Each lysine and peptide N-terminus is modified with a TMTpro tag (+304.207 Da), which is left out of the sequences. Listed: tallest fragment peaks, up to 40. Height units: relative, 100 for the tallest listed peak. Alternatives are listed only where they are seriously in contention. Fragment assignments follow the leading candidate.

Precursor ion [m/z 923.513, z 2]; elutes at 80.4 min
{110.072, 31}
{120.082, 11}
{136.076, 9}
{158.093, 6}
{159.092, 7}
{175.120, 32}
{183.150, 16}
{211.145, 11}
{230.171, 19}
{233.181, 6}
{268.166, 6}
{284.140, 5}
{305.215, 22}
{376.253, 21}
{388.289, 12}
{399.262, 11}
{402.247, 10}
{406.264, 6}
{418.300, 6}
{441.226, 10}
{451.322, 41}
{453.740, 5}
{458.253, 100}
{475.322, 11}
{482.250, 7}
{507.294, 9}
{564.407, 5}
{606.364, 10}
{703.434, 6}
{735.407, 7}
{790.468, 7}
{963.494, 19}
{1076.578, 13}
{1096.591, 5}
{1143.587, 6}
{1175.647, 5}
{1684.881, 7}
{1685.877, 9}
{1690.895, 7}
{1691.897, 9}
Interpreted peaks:
175.120,y1
458.253,y3
1143.587,y9
376.253,b1
475.322,b2
703.434,b4
790.468,b5
158.093,y1-NH3
441.226,y3-NH3
159.092,immonium W
305.215,tag ion
Best hit: AVVESLLQEDPWR - fairly confident, 90%
PTMs: only the fixed ones; Formula: C77[13C]7H133N19[15N]2O25; Monoisotopic mass: 1844.9957 Da; Cleavages seen: 6 of 12; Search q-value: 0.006; Taxon: Mus musculus; Measured neutral mass: 1845.011 Da
Likely also present: AMVENGGLVTGNPLGI (2+), giving y4 399.262, b2 507.294, b3 606.364, b4 735.407, b7 963.494, b8 1076.578, b9 1175.647

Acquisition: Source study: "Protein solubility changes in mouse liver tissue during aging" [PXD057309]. organism=Mus musculus. Liver fractions run on short gels, in-gel trypsin digestion, TMT 18-plex labelling, pooled, basic pH reverse-phase offline fractionation, nano C18 acidic LC-MS/MS (90 min) in data-dependent HCD mode. Conditions of this sample: run type: fraction series; material: liver; fraction: 48. Proteolysis was carried out with trypsin. Mass spectrometer Orbitrap Exploris 480, fragmentation HCD.